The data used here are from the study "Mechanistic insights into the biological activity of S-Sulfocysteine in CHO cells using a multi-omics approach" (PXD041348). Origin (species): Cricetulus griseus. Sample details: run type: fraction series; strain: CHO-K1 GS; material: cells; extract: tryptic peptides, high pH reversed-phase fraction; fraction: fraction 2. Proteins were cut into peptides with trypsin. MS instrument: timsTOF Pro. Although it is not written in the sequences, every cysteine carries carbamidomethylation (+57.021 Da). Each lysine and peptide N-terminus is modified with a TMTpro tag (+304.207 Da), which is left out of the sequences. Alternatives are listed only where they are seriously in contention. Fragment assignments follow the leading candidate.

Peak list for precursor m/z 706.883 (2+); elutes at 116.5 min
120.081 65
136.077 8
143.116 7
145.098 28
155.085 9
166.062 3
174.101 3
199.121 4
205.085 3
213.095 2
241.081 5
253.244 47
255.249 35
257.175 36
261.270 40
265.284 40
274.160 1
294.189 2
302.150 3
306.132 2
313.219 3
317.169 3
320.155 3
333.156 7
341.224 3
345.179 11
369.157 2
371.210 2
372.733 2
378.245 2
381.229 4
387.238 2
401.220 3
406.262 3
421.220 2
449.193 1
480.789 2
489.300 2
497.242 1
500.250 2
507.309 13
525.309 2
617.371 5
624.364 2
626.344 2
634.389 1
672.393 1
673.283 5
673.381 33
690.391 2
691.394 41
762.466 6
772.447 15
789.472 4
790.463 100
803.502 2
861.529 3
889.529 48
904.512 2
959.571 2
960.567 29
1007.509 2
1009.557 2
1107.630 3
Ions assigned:
205.085 → y2 +AD
306.132 → y3 +T
1007.509 → y10
406.262 → b1 +T
507.309 → b2 +T
691.394 → b4 +PS
790.463 → b5 +V
889.529 → b6 +V
960.567 → b7 +A
1107.630 → b8 +F
489.300 → b2-H2O
673.381 → b4-H2O
772.447 → b5-H2O
762.466 → a5
120.081 → imm F
Call: TTPSVVAFTAD (almost certain, 99%)
Mods: only the fixed ones | Molecular formula: C57[13C]7H102N12[15N]2O21 | Calculated monoisotopic mass: 1411.7520 Da | Intensity explained: 50% | Cleavages seen: 8 of 10 | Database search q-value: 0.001 | Measured neutral mass: 1411.751 Da | Cleavage: one end was not made by the enzyme